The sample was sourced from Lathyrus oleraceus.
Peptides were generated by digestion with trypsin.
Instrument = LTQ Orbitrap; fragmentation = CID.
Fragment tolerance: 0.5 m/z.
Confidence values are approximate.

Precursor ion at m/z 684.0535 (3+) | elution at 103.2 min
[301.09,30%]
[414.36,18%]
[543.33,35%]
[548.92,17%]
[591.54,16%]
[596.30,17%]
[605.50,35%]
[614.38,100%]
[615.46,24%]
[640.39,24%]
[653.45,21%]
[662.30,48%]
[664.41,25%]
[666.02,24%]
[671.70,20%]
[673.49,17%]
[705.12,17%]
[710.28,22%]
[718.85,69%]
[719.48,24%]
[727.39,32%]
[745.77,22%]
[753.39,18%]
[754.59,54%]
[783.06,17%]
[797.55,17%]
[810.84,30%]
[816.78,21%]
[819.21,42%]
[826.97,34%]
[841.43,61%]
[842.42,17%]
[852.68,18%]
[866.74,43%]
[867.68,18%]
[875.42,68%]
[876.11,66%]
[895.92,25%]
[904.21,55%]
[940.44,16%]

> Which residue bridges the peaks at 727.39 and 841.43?
Peak-to-peak difference 114.04; matches asparagine (N), residue mass 114.04.

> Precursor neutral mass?
Computed: 2049.139 Da. Method: (m/z − 1.00728) × 3.

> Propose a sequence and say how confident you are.
KGVQNLIVDELNLAEIGPK
How sure: 90%

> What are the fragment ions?
301.09 y3
414.36 y4
543.33 y5
614.38 y6
727.39 y7
841.43 y8
640.39 b6
548.92 b10^2
605.50 b11^2
662.30 b12^2
718.85 b13^2
754.59 b14^2
875.42 b16^2
904.21 b17^2
653.45 b12-H2O^2
596.30 y6-H2O or b11-H2O^2
753.39 b7 or y14-H2O^2
819.21 b15^2 or y15^2
615.46 y6 M+1
842.42 y8 M+1

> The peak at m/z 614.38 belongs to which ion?
The peak at m/z 614.38 is the ion y6, which here means the last 6 residues (AEIGPK), charge 1+.

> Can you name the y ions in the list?
y3, y4, y5, y6, y7 and y8.

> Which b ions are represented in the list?
b6, b10, b11, b12, b13, b14, b16 and b17.